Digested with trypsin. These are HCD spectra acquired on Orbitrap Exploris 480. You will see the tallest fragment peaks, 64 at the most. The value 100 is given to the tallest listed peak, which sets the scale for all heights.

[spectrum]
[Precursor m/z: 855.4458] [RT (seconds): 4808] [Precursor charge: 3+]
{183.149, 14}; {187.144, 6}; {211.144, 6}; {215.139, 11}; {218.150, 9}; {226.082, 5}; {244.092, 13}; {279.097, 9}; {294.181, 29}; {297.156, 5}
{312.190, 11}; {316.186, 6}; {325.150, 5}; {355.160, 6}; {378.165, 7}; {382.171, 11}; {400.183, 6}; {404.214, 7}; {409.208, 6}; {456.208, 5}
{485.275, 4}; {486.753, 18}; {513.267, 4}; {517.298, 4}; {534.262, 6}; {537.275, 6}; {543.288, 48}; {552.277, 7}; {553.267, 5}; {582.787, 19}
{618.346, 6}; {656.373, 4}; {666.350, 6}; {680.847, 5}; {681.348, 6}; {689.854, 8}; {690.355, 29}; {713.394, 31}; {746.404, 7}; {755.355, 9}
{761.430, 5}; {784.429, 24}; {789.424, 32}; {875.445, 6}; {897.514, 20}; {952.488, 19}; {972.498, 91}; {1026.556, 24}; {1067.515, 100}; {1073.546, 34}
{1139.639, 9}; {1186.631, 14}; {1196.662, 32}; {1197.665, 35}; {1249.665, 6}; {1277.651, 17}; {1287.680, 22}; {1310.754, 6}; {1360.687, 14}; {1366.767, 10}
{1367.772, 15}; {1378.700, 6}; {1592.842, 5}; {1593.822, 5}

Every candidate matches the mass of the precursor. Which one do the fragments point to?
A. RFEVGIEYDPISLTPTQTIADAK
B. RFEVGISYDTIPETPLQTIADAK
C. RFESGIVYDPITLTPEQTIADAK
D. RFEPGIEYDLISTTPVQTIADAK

The answer is C.

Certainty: very high, 99%
Labelled peaks: [(183.149, "int PI-CO"), (187.144, "int IT-CO"), (211.144, "int PI"), (215.139, "int IT"), (218.150, "y2"), (279.097, "int YD"), (294.181, "int PIT-H2O"), (312.190, "int PIT"), (316.186, "int TLT"), (355.160, "int PEQ"), (378.165, "int VYD"), (404.214, "y4"), (456.208, "int TPEQ"), (486.753, "y9++"), (517.298, "y5"), (534.262, "b9++"), (537.275, "y10++"), (582.787, "b10++"), (618.346, "y6"), (680.847, "b12-H2O++"), (681.348, "b12-H2O++ iso1"), (689.854, "b12++"), (690.355, "b6"), (746.404, "y7"), (761.430, "a7"), (789.424, "b7"), (875.445, "y8"), (952.488, "b8"), (972.498, "y9"), (1067.515, "b9"), (1073.546, "y10"), (1186.631, "y11"), (1249.665, "a11"), (1277.651, "b11"), (1287.680, "y12"), (1360.687, "b12-H2O"), (1378.700, "b12"), (1592.842, "b14")]
Another precursor seems to contribute: ENVGLGLELAGIPAAER/2 at m/z 854.96, with b2 244.092, b4 400.183, b5 513.267, y5 543.288, y6 656.373, y7 713.394, y8 784.429, y9 897.514, y10 1026.556, y11 1139.639, y12 1196.662, y14 1366.767